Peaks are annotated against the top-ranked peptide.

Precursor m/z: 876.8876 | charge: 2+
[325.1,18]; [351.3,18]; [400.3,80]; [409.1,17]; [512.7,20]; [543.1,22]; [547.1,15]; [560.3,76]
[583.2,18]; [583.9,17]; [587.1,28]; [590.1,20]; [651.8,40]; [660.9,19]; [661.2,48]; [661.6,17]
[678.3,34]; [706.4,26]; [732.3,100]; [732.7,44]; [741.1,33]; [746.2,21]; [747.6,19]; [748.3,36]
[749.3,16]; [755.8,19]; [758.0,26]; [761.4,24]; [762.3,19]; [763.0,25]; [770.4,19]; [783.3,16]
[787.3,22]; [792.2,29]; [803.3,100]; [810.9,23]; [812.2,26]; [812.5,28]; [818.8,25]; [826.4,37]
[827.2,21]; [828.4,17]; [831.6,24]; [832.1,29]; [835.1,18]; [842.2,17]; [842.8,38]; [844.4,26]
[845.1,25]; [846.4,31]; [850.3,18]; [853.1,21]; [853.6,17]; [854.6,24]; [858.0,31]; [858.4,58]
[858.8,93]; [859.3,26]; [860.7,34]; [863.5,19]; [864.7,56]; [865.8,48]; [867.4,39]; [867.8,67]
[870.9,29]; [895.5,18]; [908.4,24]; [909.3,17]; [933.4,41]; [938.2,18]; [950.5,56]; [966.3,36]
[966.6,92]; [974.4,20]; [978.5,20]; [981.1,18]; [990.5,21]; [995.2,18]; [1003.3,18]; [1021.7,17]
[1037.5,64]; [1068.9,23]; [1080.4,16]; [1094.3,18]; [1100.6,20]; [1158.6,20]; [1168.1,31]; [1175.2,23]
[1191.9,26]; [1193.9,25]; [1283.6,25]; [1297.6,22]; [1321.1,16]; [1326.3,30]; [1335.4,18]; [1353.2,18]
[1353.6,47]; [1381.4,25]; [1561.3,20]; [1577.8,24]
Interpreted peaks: y4 = 400.3, y5 +C(+57.02) = 560.3, y6 +T = 661.2, y7 +A = 732.3, y8 +A = 803.3, y9 +Y = 966.6, y10 +A = 1037.5, y11^2+ +E = 583.9, b7 = 787.3, b8 +Y = 950.5, b9 +A = 1021.7, b12 +ATC(+57.02) = 1353.6, b7-NH3 = 770.4, prec-H2O^2+ = 867.8
Best hit: LAQNC(+57.02)EAYAATC(+57.02)PAGR - 0.99
Modifications: carbamidomethylation on C5 and carbamidomethylation on C12 | Formula: C71H113N23O25S2 | Monoisotopic mass: 1751.7719 Da | Share of listed intensity explained: 27% | Cleavages seen: 8 of 15 | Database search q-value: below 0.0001 | From protein: Uncharacterized protein (AB1Y20_018778, A0AB34JSD4) | Protein positions: 68-83 | Organism: Prymnesium parvum | Observed mass: 1751.761 Da | Order taken from the database: L1-C5, P13-R16

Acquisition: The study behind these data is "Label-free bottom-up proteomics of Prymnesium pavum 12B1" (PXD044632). This one is from Prymnesium parvum. Conditions of this sample: strain: 12B1; material: lyophilized cell pellet; extract: tryptic peptides (urea/SDS lysate). Cleaved with trypsin. Acquired on Orbitrap Fusion with CID. Fragment tolerance: 0.5 m/z.